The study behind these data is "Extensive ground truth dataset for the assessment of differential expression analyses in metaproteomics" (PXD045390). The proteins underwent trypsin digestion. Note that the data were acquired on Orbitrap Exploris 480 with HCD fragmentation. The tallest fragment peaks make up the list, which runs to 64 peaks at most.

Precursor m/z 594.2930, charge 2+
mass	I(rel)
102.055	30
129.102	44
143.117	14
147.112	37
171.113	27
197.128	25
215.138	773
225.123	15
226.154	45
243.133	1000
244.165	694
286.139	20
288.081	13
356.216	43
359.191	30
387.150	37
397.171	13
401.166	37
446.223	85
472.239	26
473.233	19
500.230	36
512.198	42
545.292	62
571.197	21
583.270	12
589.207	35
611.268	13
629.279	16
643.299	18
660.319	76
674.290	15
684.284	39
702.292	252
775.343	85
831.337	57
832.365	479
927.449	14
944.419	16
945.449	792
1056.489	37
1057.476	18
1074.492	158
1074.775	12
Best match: IELGDDVSDPK
Certainty: 50%
Also possible: LELGDDVSDPK (50%)
Neutral mass: 1186.571 Da
Interpreted peaks for the leading candidate: [(102.055, "imm E"), (129.102, "y1-H2O"), (143.117, "int(LG-CO)"), (147.112, "y1"), (171.113, "int(LG)"), (215.138, "a2"), (225.123, "b2-H2O"), (226.154, "y2-H2O"), (243.133, "b2"), (244.165, "y2"), (286.139, "int(LGD)"), (288.081, "int(GDD)"), (356.216, "b3"), (359.191, "y3"), (387.150, "int(GDDV)"), (401.166, "int(LGDD)"), (446.223, "y4"), (473.233, "y9^2"), (545.292, "y5"), (660.319, "y6"), (775.343, "y7"), (832.365, "y8"), (944.419, "b9"), (945.449, "y9"), (1056.489, "y10-H2O"), (1074.492, "y10")]